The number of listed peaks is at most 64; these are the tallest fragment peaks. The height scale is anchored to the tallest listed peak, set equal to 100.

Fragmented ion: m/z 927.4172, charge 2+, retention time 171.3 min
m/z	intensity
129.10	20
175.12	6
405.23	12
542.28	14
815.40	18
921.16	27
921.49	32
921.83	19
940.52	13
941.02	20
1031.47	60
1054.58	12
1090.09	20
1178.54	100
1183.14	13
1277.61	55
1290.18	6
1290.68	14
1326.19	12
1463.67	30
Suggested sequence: FDQGEVFSESWHMVR
How sure: 0.99
Chemical formula: C83H116N22O25S | Precursor error: -0.2 ppm | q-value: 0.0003 | Stretches of unproven order: F1-Q3, G4-E5, S8-E9, S10-W11, M13-V14
Peak labels:
175.12: y1
405.23: y3
542.28: y4
815.40: y6
1031.47: y8
1178.54: y9
1277.61: y10
1463.67: y12

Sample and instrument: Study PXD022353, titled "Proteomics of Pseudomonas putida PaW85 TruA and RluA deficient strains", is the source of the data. Taxonomy: Pseudomonas putida KT2440. Sample details: strain: PaW85 (KT2440 isogenic); material: whole cells; genotype: truA deletion; medium: M9 glucose + casamino acids; time: mid-log phase. Enzyme used for proteolysis: trypsin. Recorded on LTQ Orbitrap XL.